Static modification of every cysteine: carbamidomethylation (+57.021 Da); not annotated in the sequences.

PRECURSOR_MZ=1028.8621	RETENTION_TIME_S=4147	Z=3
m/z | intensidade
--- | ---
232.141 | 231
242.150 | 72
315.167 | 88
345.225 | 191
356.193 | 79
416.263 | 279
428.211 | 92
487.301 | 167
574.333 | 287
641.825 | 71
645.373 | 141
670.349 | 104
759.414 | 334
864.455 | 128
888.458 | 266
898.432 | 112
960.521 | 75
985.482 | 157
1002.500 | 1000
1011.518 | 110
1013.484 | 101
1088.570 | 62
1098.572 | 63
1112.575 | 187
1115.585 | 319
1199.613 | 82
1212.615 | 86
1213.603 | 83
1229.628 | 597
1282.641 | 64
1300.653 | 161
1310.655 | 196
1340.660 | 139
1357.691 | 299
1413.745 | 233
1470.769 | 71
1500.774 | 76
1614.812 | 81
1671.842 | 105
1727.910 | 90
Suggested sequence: ADLGAAQN[Deamidated]RLTSTISNLQNINENASAALGR
Confidence: likely, 70%
Alternative assignments: ADLGAAQ[Deamidated]NRLTSTISNLQNINENASAALGR - unlikely, 20%
Localization is not certain.
Observed mass: 3083.564 Da
Matched peaks (first sequence): y10+ at 1002.500 | y12+ at 1229.628 | y8+ at 759.414 | y11+ at 1115.585 | y13+ at 1357.691 | y6+ at 574.333 | y4+ at 416.263 | y9+ at 888.458 | b14+ at 1413.745 | y2+ at 232.141 | y3+ at 345.225 | b11+ at 1112.575 | y5+ at 487.301 | b13+ at 1300.653 | y7+ at 645.373 | y13-NH3+ at 1340.660 | b17++ at 864.455 | b9+ at 898.432 | b10+ at 1011.518 | y16+ at 1671.842 | y13-H2O++ at 670.349 | b5+ at 428.211 | b17+ at 1727.910 | internal-ISN at 315.167 | y12-NH3+ at 1212.615 | b12+ at 1199.613 | b16+ at 1614.812 | internal-NLQ at 356.193 | b15+ at 1500.774 | internal-LQ at 242.150 | b13-H2O++ at 641.825 | y14+ at 1470.769 | b13-H2O+ at 1282.641

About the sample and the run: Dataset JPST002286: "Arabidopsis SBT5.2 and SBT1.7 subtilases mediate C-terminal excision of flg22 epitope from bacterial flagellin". Sample details: organism: Arabidopsis thaliana; strain: Columbia; material: submerged culture medium; genotype: wild type; medium: B5 liquid medium with 1% sucrose; extract: Lys-C/trypsin digest. Digested with trypsin. Instrument: Q Exactive, HCD.